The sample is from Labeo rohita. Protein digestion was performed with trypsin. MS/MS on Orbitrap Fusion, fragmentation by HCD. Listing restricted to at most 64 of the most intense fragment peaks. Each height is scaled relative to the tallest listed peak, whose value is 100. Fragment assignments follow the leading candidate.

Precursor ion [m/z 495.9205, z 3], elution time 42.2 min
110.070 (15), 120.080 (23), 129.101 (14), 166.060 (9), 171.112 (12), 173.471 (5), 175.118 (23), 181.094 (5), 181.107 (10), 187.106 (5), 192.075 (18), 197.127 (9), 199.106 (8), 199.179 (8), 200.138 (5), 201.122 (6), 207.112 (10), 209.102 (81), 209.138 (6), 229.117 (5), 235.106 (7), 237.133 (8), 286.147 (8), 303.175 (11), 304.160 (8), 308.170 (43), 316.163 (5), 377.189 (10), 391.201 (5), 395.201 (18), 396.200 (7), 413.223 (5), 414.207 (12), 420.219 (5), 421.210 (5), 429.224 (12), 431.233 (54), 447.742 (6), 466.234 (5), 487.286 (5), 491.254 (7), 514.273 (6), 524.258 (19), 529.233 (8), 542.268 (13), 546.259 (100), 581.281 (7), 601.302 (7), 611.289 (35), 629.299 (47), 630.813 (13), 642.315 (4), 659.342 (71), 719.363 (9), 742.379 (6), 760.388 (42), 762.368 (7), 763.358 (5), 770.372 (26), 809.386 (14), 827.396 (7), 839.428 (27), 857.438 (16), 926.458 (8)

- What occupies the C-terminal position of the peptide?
  Arginine (R)

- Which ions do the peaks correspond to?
  175.12 → y1
303.18 → y2
431.23 → y3
546.26 → y4
659.34 → y5
760.39 → y6
857.44 → y7
429.22 → y7++
209.10 → b2
308.17 → b3
395.20 → b4
542.27 → b5
629.30 → b6
827.40 → b8
414.21 → b8++
286.15 → y2-NH3
413.22 → y3-H2O
529.23 → y4-NH3
642.32 → y5-NH3
742.38 → y6-H2O
839.43 → y7-H2O
420.22 → y7-H2O++
926.46 → y8-H2O
581.28 → y10-NH3++
630.81 → y11-NH3++
377.19 → b4-H2O
524.26 → b5-H2O
611.29 → b6-H2O
809.39 → b8-H2O
181.11 → a2
514.27 → a5
601.30 → a6
171.11 → PT-CO internal
181.09 → PT-H2O internal
187.11 → VS internal
199.11 → PT internal
201.12 → LD-CO internal
207.11 → SF-CO internal
209.14 → HV-CO internal
229.12 → LD internal
235.11 → SF internal
237.13 → HV internal
110.07 → H immonium
120.08 → F immonium

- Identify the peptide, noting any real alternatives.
  AHVSFSPTLDQQR
Conf.: firm